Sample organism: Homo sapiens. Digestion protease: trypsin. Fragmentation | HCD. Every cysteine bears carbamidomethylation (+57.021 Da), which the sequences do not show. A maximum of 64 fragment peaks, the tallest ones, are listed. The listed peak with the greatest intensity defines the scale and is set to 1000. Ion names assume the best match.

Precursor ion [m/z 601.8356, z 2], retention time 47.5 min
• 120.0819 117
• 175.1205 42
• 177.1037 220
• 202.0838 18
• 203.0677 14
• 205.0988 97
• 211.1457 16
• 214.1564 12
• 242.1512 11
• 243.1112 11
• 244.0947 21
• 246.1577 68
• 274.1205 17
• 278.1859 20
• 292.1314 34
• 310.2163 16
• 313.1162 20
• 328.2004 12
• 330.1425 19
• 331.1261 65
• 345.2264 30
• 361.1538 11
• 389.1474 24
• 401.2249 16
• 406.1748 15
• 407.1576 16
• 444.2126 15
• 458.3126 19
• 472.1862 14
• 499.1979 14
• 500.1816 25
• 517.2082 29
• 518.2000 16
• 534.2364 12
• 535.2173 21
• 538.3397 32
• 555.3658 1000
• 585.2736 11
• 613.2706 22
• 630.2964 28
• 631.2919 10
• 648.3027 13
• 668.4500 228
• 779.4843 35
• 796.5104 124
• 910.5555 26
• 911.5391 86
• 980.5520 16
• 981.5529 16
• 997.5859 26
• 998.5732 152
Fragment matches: 120.0819: F immonium, 175.1205: y1, 177.1037: a2, 203.0677: int. SN[Deamidated], 205.0988: b2, 211.1457: int. IP, 214.1564: int. QI-CO, 242.1512: int. QI, 244.0947: int. N[Deamidated]Q, 246.1577: y2, 274.1205: b3-H2O, 278.1859: y5^2+, 292.1314: b3, 310.2163: int. PLV, 313.1162: int. SN[Deamidated]Q-H2O, 328.2004: y3-NH3, 331.1261: int. SN[Deamidated]Q, 345.2264: y3, 389.1474: b4-H2O, 407.1576: b4, 444.2126: int. SN[Deamidated]QI, 458.3126: y4, 517.2082: b5-H2O, 535.2173: b5, 538.3397: y5-NH3, 555.3658: y5, 630.2964: b6-H2O, 648.3027: b6, 668.4500: y6, 779.4843: y7-NH3, 796.5104: y7, 911.5391: y8, 980.5520: y9-H2O, 981.5529: y9-NH3, 998.5732: y9
Top candidate: GFSN[Deamidated]QIPLVAR (confidence 98%)
PTMs: deamidation on N4
Elemental formula: C54H87N15O16
Intensity explained: 91%
Cleavages seen: 9 of 10
Protein match: Signal peptide peptidase-like 2B (SPPL2B, Q8TCT7)
Position in protein: 85-95